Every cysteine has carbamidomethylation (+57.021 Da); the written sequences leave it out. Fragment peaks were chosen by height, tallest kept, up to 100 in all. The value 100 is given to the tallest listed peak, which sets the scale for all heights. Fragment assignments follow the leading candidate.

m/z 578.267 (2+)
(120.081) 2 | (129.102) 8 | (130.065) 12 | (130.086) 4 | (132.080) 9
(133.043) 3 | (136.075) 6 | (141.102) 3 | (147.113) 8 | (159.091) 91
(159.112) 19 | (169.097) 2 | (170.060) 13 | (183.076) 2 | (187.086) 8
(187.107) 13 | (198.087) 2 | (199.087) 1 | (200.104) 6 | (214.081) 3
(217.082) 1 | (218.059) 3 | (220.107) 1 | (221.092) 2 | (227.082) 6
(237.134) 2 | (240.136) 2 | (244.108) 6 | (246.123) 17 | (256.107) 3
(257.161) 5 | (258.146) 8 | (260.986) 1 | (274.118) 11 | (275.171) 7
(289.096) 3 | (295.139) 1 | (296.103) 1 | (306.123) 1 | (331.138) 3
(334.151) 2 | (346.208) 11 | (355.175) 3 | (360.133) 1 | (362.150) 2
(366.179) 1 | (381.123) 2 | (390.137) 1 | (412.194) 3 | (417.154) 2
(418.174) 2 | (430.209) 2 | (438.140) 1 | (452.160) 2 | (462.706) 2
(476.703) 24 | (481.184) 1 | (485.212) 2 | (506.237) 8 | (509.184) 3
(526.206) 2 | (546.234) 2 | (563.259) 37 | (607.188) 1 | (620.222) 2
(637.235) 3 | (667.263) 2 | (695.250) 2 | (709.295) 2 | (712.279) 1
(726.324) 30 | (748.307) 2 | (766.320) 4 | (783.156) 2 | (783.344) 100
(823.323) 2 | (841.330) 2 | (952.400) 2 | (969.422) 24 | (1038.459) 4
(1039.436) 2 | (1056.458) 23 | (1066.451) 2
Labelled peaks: 147.113 [y1 +K]; 275.171 [y2 +Q]; 346.208 [y3 +A]; 506.237 [y4 +C]; 563.259 [y5 +G]; 726.324 [y6 +Y]; 783.344 [y7 +G]; 969.422 [y8 +W]; 485.212 [y8^2+]; 1056.458 [y9 +S]; 187.107 [b2 +VS]; 430.209 [b4 +WG]; 129.102 [y1-H2O]; 130.086 [y1-NH3]; 257.161 [y2-H2O]; 258.146 [y2-NH3]; 546.234 [y5-NH3]; 709.295 [y6-NH3]; 766.320 [y7-NH3]; 952.400 [y8-NH3]; 476.703 [y8-NH3^2+]; 1039.436 [y9-NH3]; 169.097 [b2-H2O]; 355.175 [b3-H2O]; 412.194 [b4-H2O]; 159.112 [a2]; 200.104 [internal AQ]; 218.059 [internal GC]; 221.092 [internal GY]; 244.108 [internal WG]; 246.123 [internal SW-CO]; 256.107 [internal SW-H2O]; 274.118 [internal SW]; 289.096 [internal GCA]; 331.138 [internal SWG]; 360.133 [internal CAQ]; 381.123 [internal YGC]; 417.154 [internal GCAQ]; 438.140 [internal GYGC]; 452.160 [internal YGCA]; 133.043 [imm. C(cam)]; 136.075 [imm. Y]; 159.091 [imm. W]
Ranked matches:
* VSWGYGCAQK, 99%
Formula: C51H74N14O15S
Theoretical neutral mass: 1154.5179 Da
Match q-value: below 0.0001
Order taken from the database: none

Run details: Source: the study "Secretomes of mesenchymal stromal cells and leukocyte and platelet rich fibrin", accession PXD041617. Source organism: Homo sapiens. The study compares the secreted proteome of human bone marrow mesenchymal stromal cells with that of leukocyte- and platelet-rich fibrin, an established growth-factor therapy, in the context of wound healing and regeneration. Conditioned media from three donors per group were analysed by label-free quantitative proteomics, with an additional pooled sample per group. Conditions of this sample: material: L-PRF conditioned medium; extract: conditioned medium, 3 kDa ultrafiltration. Proteolytic enzyme: trypsin. Acquisition details: instrument LTQ Orbitrap Elite, fragmentation HCD.